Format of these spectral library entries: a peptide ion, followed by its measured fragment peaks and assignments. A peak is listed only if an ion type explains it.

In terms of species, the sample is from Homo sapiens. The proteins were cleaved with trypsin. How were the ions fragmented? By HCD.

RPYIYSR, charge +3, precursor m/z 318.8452
112.087	2	imm R-NH3
136.076	62	imm Y
157.109	2	y1-H2O
158.093	7	y1-NH3
175.120	25	y1
237.135	5	b2-NH3
245.125	12	y2-NH3
254.162	46	b2
262.152	32	y2
389.232	18	a3
399.215	18	b3-H2O
407.206	8	y3-H2O
408.192	4	y3-NH3
417.226	78	b3
425.216	100	y3
502.316	19	a4
530.311	13	b4
538.302	13	y4
Chance of being right: 0.99

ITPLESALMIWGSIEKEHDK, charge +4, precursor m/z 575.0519
147.113	5	y1
159.092	34	imm W
183.149	29	PL-CO internal
187.144	33	a2
211.144	20	PL internal
215.139	23	b2
217.137	22	LM-CO internal
245.132	8	LM internal
262.140	11	y2
300.170	5	IW internal
340.187	34	PLE internal
399.199	11	y3
498.258	11	PLESA internal
521.761	41	y9++
528.242	15	y4
605.798	11	y10-H2O++
606.293	18	y10-NH3++
611.339	33	PLESAL internal
614.802	100	y10++
656.339	11	y5
671.343	62	y11++
694.376	5	b7-H2O
695.024	12	y18+++
712.390	15	b7
736.867	45	y12++
785.383	17	y6
793.407	14	y13++
872.442	13	y15++
936.971	12	y16++
985.506	10	y8
1042.510	44	y9
1228.597	28	y10
Chance of being right: 0.99

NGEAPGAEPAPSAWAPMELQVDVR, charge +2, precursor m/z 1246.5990
155.081	10	PG internal
172.071	11	b2
175.119	12	y1
226.118	21	APG internal
258.108	7	GEA internal
274.187	52	y2
301.115	18	b3
327.166	13	APSA internal
355.161	74	GEAP internal
372.151	10	b4
389.214	12	y3
509.200	8	b6-NH3
523.253	26	PGAEPA internal
597.262	16	b7
616.342	15	y5
698.313	7	a8
708.289	9	b8-H2O
709.278	15	b8-NH3
726.305	43	b8
729.424	16	y6
883.945	14	y16++
894.393	11	b10
1052.520	9	y20-NH3++
1061.025	91	y20++
1086.560	100	y9
1096.535	14	y21++
1157.597	47	y10
1335.597	7	b14
1343.670	23	y11
1406.633	8	b15
1414.706	12	y12
1598.800	58	y14
1766.888	73	y16
1895.916	7	y17
Chance of being right: 0.99